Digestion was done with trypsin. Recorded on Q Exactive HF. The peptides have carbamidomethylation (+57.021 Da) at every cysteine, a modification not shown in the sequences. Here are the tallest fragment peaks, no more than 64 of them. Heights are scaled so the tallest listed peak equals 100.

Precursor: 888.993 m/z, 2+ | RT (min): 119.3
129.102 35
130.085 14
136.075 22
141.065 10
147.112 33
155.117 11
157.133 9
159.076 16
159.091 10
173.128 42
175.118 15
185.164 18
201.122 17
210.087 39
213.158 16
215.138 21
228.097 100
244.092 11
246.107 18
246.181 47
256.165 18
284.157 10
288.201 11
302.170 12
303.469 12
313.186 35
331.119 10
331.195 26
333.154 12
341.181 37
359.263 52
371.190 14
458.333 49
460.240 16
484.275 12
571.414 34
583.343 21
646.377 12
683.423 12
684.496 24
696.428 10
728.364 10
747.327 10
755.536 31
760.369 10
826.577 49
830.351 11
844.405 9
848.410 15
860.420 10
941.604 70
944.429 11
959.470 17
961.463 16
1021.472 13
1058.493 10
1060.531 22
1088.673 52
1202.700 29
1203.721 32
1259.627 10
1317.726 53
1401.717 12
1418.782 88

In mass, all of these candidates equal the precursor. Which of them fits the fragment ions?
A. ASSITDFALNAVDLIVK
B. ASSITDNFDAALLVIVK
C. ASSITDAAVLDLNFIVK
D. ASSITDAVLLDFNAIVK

Answer: B, ASSITDNFDAALLVIVK.

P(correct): 99%
Peaks accounted for:
y1-H2O: 129.102
y1-NH3: 130.085
b2-H2O: 141.065
y1: 147.112
b2: 159.076
int SI-CO: 173.128
int LV-CO: 185.164
int SI: 201.122
int LV: 213.158
int IT: 215.138
b3-H2O: 228.097
b3: 246.107
y2: 246.181
int AAL: 256.165
int SIT-H2O: 284.157
int SIT: 302.170
b4-H2O: 341.181
y3: 359.263
int DAAL: 371.190
y4: 458.333
b5: 460.240
y5: 571.414
y6: 684.496
y7: 755.536
y8: 826.577
y9: 941.604
y10: 1088.673
y11: 1202.700
y12: 1317.726
y13: 1418.782